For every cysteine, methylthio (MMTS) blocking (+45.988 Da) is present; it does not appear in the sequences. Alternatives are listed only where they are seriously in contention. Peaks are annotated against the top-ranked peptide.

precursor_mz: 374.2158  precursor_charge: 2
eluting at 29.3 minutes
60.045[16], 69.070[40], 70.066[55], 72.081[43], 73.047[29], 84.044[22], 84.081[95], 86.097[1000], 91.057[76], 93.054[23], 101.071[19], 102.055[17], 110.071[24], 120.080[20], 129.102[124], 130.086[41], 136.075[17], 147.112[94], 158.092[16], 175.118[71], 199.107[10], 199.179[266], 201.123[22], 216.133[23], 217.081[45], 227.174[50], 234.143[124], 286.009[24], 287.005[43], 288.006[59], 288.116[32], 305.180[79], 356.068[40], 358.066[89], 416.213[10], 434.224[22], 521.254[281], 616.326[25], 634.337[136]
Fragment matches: 147.11 (y1), 234.14 (y2), 305.18 (y3), 434.22 (y4), 521.25 (y5), 634.34 (y6), 227.17 (b2), 129.10 (y1-H2O), 130.09 (y1-NH3), 216.13 (y2-H2O), 416.21 (y4-H2O), 616.33 (y6-H2O), 199.18 (a2), 201.12 (internal IS), 217.08 (internal SE), 288.12 (internal SEA), 60.05 (imm(S)), 84.04 (imm(E-H2O)), 84.08 (imm(K-NH3)), 86.10 (imm(L/I)), 102.06 (imm(E))
Hits:
- IISEASK: 60%
- ILSEASK: 35%
The I/L forms fit the peaks equally well.
Neutral mass: 746.417 Da

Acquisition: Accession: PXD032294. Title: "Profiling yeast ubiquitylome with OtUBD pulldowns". Sampled organism(s): Saccharomyces cerevisiae. Experimental condition: material: whole cell lysate, affinity pulldown eluate; medium: YPD; time: mid-exponential phase. Proteins were digested with trypsin. Tandem mass spectra were obtained on Q Exactive.